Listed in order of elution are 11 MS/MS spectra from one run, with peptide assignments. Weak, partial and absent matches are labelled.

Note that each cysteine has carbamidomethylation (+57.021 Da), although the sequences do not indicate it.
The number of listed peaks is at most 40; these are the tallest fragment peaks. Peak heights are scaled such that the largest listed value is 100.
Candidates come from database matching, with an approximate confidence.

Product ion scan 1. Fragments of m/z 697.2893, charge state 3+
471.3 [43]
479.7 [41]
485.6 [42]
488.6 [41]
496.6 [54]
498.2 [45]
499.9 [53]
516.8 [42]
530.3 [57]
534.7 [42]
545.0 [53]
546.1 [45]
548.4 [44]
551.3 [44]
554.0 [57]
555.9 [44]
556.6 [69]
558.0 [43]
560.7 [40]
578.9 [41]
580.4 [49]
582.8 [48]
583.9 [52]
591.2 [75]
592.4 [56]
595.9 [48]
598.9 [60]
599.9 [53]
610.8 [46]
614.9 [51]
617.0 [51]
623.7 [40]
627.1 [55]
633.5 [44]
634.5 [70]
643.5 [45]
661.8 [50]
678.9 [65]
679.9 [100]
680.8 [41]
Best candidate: KETSSSDSSEDSSEDEDKK, tentative
Observed mass: 2088.846 Da
Fragment assignments: no assignments

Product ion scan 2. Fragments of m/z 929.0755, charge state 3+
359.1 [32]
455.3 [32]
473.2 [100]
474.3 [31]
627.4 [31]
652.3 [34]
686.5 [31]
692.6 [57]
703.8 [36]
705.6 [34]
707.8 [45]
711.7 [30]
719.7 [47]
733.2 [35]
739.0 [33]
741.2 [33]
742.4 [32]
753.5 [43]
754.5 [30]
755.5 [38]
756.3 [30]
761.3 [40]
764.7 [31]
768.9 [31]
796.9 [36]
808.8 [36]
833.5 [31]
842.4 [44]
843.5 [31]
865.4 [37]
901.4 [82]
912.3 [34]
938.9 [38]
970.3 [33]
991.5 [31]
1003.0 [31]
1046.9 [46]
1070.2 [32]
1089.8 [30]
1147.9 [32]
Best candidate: ETSSSDSSEDSSEDEDKKAQGLPTQK, fairly confident
Share of listed intensity explained: 25%; Observed mass: 2784.205 Da
Fragment assignments: [(473.2, "y4"), (474.3, "y4 isotope"), (842.4, "y8"), (938.9, "y17^2+"), (970.3, "y9"), (1003.0, "y18^2+"), (1046.9, "y19^2+"), (1089.8, "y20^2+"), (1147.9, "y21^2+ or b22-H2O^2+")]

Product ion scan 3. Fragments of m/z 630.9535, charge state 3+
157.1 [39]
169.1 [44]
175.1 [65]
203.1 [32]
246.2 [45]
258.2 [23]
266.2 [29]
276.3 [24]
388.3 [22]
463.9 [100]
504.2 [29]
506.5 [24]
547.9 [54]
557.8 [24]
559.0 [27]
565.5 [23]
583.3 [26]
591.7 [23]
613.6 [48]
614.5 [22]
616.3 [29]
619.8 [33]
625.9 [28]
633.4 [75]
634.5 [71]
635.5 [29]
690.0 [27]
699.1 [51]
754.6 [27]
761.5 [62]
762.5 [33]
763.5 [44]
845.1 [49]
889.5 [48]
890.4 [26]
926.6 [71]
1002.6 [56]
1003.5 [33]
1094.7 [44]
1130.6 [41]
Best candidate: SDYEEHQLQKEEEAR, confident
Share of listed intensity explained: 46%; Observed mass: 1889.839 Da
Fragment assignments: [(175.1, "y1 or a2"), (203.1, "b2"), (246.2, "y2"), (504.2, "y4"), (506.5, "b12^3+"), (616.3, "y5-NH3"), (633.4, "y5"), (690.0, "y11-H2O^2+"), (699.1, "y11^2+"), (754.6, "y12-H2O^2+"), (761.5, "y6"), (762.5, "y6 isotope"), (763.5, "y12^2+"), (845.1, "y13^2+"), (889.5, "y7 or b7"), (1002.6, "y8 or b8"), (1130.6, "y9 or b9")]

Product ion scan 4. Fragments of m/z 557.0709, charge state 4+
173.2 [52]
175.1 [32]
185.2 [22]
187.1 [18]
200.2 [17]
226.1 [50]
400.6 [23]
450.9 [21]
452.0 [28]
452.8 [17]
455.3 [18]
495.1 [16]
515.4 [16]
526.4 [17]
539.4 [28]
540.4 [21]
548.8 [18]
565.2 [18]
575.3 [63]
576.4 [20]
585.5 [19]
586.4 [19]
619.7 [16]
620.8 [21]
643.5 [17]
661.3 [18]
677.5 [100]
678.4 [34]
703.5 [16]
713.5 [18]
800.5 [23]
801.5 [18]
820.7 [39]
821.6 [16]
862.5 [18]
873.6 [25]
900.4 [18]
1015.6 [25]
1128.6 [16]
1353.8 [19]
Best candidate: KATATISAKPQITNPKAEVTR, confident
Share of listed intensity explained: 47%; Observed mass: 2224.254 Da
Fragment assignments: [(175.1, "y1"), (200.2, "b2"), (452.0, "y12^3+"), (455.3, "b5-H2O"), (495.1, "y13^3+"), (565.2, "y10^2+"), (575.3, "y5"), (576.4, "y5 isotope"), (677.5, "y12^2+"), (703.5, "y6"), (713.5, "b14^2+"), (800.5, "y7"), (820.7, "y15^2+"), (1015.6, "y9"), (1128.6, "y10"), (1353.8, "y12")]

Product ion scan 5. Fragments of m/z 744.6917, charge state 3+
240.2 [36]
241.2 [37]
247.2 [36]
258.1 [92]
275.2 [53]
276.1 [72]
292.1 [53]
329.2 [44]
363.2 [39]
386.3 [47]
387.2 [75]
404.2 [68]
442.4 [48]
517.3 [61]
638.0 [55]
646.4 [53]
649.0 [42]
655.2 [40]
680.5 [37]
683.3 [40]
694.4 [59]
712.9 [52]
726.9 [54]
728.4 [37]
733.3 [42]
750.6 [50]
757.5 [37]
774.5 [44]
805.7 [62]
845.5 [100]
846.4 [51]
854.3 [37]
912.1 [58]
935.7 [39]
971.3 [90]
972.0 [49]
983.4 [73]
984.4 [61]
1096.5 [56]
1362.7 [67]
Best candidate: YKALEQHDCEIAQEIQEK, confident
Share of listed intensity explained: 44%; Observed mass: 2231.053 Da
Fragment assignments: [(276.1, "y2"), (292.1, "b2"), (363.2, "b3"), (404.2, "y3"), (517.3, "y4"), (638.0, "b10^2+"), (646.4, "y5"), (694.4, "b11^2+"), (733.3, "b6"), (750.6, "y12^2+"), (774.5, "y6"), (845.5, "y7"), (846.4, "y7 isotope"), (935.7, "y15^2+"), (971.3, "y16^2+"), (1362.7, "y11")]

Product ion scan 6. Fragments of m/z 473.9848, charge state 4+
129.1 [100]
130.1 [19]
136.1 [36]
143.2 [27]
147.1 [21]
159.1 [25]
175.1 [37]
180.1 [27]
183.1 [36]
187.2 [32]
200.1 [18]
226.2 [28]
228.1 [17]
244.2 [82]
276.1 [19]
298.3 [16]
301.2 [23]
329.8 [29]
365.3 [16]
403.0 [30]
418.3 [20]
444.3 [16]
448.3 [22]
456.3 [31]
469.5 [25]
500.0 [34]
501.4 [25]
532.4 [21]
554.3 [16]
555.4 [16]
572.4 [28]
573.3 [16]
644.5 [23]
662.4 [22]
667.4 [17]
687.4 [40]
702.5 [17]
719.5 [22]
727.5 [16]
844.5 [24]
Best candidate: EM(+15.99)TLDEWKAIQNKDR, fairly confident
Share of listed intensity explained: 14%; Observed mass: 1891.910 Da
Fragment assignments: [(159.1, "imm W"), (175.1, "y1"), (418.3, "y3"), (532.4, "y4"), (644.5, "y10^2+"), (844.5, "y7")]

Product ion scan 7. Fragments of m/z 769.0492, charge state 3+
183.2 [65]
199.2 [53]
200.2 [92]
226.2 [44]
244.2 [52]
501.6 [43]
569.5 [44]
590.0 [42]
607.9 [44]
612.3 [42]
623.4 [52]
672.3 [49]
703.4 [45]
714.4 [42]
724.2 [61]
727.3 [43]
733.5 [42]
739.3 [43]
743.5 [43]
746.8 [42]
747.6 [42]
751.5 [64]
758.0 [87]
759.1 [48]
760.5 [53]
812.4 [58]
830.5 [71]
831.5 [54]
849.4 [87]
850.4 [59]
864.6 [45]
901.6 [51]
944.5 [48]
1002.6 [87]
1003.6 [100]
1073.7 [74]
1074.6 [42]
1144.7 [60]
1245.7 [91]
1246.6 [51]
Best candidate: QVDTEEAGMVTAATASNVKASPK, fairly confident
Share of listed intensity explained: 40%; Observed mass: 2304.126 Da
Fragment assignments: [(200.2, "a2"), (226.2, "y2-H2O"), (244.2, "y2"), (607.9, "b12-H2O^2+"), (623.4, "y13^2+"), (743.5, "y7"), (812.4, "b8-H2O"), (830.5, "y8"), (901.6, "y9"), (1002.6, "y10"), (1073.7, "y11"), (1074.6, "y11 isotope"), (1144.7, "y12"), (1245.7, "y13"), (1246.6, "y13 isotope")]

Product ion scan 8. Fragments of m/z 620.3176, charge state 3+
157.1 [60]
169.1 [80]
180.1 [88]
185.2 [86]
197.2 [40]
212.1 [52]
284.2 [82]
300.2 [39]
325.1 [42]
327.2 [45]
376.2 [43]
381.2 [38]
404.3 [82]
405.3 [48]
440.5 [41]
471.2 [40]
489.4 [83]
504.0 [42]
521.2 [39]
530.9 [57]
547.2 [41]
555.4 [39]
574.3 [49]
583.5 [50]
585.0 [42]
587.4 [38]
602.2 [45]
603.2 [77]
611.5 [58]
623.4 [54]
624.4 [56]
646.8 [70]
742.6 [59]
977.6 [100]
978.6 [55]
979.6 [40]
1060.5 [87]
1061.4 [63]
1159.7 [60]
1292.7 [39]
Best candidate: LADPAVSDLPAGKGYPCK, confident
Share of listed intensity explained: 30%; Observed mass: 1857.931 Da
Fragment assignments: [(157.1, "a2"), (185.2, "b2"), (300.2, "b3"), (404.3, "y3"), (489.4, "y9^2+"), (624.4, "y5"), (646.8, "y12^2+ or b14^2+"), (977.6, "y9"), (978.6, "y9 isotope"), (1292.7, "y12 or b14")]

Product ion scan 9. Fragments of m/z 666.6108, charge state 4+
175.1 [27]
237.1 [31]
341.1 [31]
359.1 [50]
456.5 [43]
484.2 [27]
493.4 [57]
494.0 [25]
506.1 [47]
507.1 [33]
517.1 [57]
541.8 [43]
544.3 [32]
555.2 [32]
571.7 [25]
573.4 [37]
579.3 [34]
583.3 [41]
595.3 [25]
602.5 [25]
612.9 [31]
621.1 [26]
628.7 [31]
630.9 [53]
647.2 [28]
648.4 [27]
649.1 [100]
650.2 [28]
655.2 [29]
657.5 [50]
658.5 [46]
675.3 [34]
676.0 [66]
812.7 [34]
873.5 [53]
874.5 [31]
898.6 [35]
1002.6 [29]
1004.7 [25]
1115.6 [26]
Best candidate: LREALQQGKTSHQALESELQQLR, fairly confident
Share of listed intensity explained: 29%; Observed mass: 2662.414 Da
Fragment assignments: [(175.1, "y1"), (493.4, "b13^3+"), (517.1, "b14^3+"), (544.3, "y4"), (583.3, "b5"), (657.5, "y5"), (675.3, "b12^2+"), (873.5, "y7"), (874.5, "y7 isotope"), (1002.6, "y8"), (1115.6, "y9")]

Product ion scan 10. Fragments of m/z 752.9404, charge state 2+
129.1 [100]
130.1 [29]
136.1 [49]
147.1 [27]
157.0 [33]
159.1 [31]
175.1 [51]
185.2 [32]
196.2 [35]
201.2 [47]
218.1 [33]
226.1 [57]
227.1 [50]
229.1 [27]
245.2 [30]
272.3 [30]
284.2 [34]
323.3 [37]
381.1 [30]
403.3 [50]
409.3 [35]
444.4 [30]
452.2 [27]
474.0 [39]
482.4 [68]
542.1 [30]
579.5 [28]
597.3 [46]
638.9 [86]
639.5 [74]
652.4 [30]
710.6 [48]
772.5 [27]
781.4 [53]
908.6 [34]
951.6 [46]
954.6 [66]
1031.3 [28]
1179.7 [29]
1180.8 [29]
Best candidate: DLPPKPQLGDLLAK, confident
Share of listed intensity explained: 31%; Observed mass: 1503.866 Da
Fragment assignments: [(129.1, "y1-H2O"), (147.1, "y1"), (201.2, "a2"), (218.1, "y2"), (229.1, "b2"), (444.4, "y4"), (474.0, "b9^2+"), (542.1, "y10^2+"), (638.9, "y12^2+"), (954.6, "y9"), (1179.7, "y11")]

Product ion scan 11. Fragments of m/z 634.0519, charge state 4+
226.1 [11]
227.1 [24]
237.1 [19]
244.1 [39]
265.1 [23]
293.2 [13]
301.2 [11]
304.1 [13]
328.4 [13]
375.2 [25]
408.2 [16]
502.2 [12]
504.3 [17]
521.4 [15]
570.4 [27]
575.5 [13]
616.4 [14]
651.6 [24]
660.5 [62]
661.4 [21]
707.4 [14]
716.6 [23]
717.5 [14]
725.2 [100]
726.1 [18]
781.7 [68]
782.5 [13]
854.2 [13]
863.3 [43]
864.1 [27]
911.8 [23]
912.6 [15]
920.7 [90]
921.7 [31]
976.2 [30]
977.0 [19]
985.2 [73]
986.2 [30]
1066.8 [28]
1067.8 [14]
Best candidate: DQGTYEDYLEGLRVFDKEGNGK, confident
Share of listed intensity explained: 56%; Observed mass: 2532.178 Da
Fragment assignments: [(226.1, "b2-H2O"), (227.1, "b2-NH3"), (244.1, "b2"), (301.2, "b3"), (375.2, "y4"), (504.3, "y5"), (521.4, "y14^3+"), (575.5, "y10^2+"), (660.5, "y12^2+"), (725.2, "y13^2+"), (781.7, "y14^2+"), (863.3, "y15^2+"), (920.7, "y16^2+"), (985.2, "y17^2+"), (1066.8, "y18^2+")]

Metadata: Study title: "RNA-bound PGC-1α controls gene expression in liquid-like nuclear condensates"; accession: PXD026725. Sample organism: Mus musculus. The study asks how the C-terminal domain of the transcriptional coactivator PGC-1α binds RNA and assembles protein complexes in muscle cells. Recombinant His-tagged PGC-1α CTD was used to pull down interacting proteins from C2C12 myotube nuclear extracts, with or without RNase treatment, against no-bait controls; TMT proteomics was also performed. The proteins had been digested by trypsin. MS2 resolution: low (0.5 m/z tolerance).